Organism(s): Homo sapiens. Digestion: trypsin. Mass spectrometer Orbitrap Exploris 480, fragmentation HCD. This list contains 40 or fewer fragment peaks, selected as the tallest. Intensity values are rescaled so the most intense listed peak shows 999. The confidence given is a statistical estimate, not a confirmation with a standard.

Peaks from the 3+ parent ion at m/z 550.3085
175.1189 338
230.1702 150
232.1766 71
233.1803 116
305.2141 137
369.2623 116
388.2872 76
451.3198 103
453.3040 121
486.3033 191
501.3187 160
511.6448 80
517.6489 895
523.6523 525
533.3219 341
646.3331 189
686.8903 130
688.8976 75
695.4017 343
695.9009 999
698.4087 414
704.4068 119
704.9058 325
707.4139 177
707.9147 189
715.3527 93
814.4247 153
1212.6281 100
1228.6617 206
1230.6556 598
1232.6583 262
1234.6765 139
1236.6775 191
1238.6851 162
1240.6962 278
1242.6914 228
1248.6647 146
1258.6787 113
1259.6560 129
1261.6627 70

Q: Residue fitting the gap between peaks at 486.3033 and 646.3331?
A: Subtraction gives 160.0298, which matches the residue mass of cysteine (C) with carbamidomethylation (160.0306).

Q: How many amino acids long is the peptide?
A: Peptide length = 8 residues.

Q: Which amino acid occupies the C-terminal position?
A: Arginine, written R.

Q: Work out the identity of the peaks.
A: y1 +R at 175.1189, y4 +PLT at 486.3033, y5 +C(cam) at 646.3331, b1^2+ +(tmtpro)-K(tmtpro) at 369.2623, y6-98 at 715.3527, y7-98 at 814.4247, b3-98^2+ at 453.3040, b4-98^2+ at 533.3219, prec-98^3+ at 517.6489, intact tag at 305.2141

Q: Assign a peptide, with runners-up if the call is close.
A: (tmtpro)-K(tmtpro)VS(ph)C(cam)PLTR [99%]

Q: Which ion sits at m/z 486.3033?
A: At m/z 486.3033: y4, corresponding to the last 4 residues (PLTR), charge 1+.